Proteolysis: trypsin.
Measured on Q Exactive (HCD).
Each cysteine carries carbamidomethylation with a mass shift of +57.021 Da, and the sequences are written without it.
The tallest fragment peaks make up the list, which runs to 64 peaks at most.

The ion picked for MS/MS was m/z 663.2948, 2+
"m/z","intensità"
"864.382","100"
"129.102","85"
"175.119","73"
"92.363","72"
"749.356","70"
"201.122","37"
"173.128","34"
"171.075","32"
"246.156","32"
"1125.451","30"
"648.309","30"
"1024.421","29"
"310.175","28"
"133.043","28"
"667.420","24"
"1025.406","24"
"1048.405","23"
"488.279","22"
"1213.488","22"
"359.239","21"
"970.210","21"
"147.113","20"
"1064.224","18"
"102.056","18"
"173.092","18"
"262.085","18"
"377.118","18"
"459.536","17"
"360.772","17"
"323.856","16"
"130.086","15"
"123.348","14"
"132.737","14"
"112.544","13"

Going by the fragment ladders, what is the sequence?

Converting the precursor at m/z 663.2948 (2+) to neutral mass gives 1324.575 Da.

The y ladder begins at 19.018 (water plus a proton) and is read from the C-terminus:
y1 175.119: +156.101 = R
y2 246.156: +71.037 = A
y3 359.239: +113.083 = L/I
y4 488.279: +129.040 = E
y5 648.309: +160.030 = C(+57.02)
y6 749.356: +101.047 = T
y7 864.382: +115.026 = D
y8 1024.421: +160.039 = C(+57.02)
y9 1125.451: +101.030 = T
Difference between MH+ and the last y ion: 200.13 = a gap consistent with L/I + S, or T + V

What the steps support is (200.13 Da)TCDTCELAR; they leave the rest open. Each L may be isoleucine.

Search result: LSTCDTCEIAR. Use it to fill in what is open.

200.13: LS, 200.116 by calculation
Calculated mass 1324.575 Da; observed 1324.575 Da.

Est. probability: 99%
Assignments: imm E at 102.056, imm C(cam) at 133.043, a2 at 173.128, y1 at 175.119, b2 at 201.122, y2 at 246.156, internal TC at 262.085, y3 at 359.239, y4 at 488.279, y5 at 648.309, y6 at 749.356, y7 at 864.382, y8 at 1024.421, y9 at 1125.451